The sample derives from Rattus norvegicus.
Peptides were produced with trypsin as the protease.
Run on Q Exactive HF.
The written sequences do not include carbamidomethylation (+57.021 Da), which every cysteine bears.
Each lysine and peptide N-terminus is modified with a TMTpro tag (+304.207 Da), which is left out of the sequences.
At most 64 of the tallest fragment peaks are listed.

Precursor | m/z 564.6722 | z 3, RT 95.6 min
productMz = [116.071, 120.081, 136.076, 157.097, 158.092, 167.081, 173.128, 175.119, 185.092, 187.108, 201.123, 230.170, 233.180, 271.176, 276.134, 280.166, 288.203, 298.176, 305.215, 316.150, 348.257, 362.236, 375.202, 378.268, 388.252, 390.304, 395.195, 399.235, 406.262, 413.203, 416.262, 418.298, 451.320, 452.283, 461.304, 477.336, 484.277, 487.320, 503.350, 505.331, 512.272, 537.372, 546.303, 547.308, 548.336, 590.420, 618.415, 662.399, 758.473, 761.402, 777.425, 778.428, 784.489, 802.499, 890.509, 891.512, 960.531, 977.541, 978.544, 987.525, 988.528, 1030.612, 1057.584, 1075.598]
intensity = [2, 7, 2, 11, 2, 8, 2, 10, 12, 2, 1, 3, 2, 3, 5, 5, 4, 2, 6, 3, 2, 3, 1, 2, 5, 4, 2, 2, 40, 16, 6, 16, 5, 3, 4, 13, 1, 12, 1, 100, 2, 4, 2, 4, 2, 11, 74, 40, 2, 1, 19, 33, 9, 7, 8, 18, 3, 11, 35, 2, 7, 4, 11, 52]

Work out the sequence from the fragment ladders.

The precursor at m/z 564.6722 with charge 3+ has a neutral mass of 1690.995 Da.

y fragments, read from the C-terminus, starting with one water and one proton (19.018):
y1 175.119: +156.101 = R
y2 288.203: +113.084 = L/I
y3 416.262: +128.059 = Q
y5 662.399: +246.137 = perhaps F + V (order unknown)
y6 777.425: +115.026 = D
y7 890.509: +113.084 = L/I
y8 977.541: +87.032 = S
MH+ minus the last y ion: 714.46 = a gap (residues unknown)

In the b series, reading runs from the N-terminus and begins at a proton (1.007):
b1 406.262: +405.255 = T with the terminal +304.21
b2 505.331: +99.069 = V
b3 618.415: +113.084 = L/I
b5 802.499: +184.084 = perhaps P + S (order unknown)
b7 1030.612: +228.113 = perhaps D + L/I, or E + V, or M + P (order unknown)

Given the precursor mass, the b ion at 618.415 and the y ion at 977.541 break bonds that are 97.05 apart: P

Sequence with mass gaps: TVLPSLD<gap 246.137>QLR. Any L could be I.

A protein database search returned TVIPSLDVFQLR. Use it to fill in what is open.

- VF: calculated 246.137, observed 246.137
Calculated mass 1690.994 Da; observed 1690.995 Da.

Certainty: 0.99
Assignments: 175.119 [y(1) +R] | 288.203 [y(2) +L] | 416.262 [y(3) +Q] | 662.399 [y(5) +VF] | 777.425 [y(6) +D] | 890.509 [y(7) +L] | 977.541 [y(8) +S] | 406.262 [b(1) +T] | 505.331 [b(2) +V] | 618.415 [b(3) +I] | 802.499 [b(5) +PS] | 1030.612 [b(7) +LD] | 158.092 [y(1)-NH3] | 271.176 [y(2)-NH3] | 399.235 [y(3)-NH3] | 546.303 [y(4)-NH3] | 487.320 [b(2)-H2O] | 784.489 [b(5)-H2O] | 378.268 [a(1)] | 477.336 [a(2)] | 590.420 [a(3)] | 157.097 [int. PS-CO] | 167.081 [int. PS-H2O] | 173.128 [int. SL-CO] | 185.092 [int. PS] | 201.123 [int. SL] | 276.134 [int. FQ] | 280.166 [int. IPS-H2O] | 298.176 [int. IPS] | 316.150 [int. SLD] | 375.202 [int. VFQ] | 413.203 [int. PSLD] | 512.272 [int. PSLDV] | 120.081 [immonium F] | 305.215 [tag ion]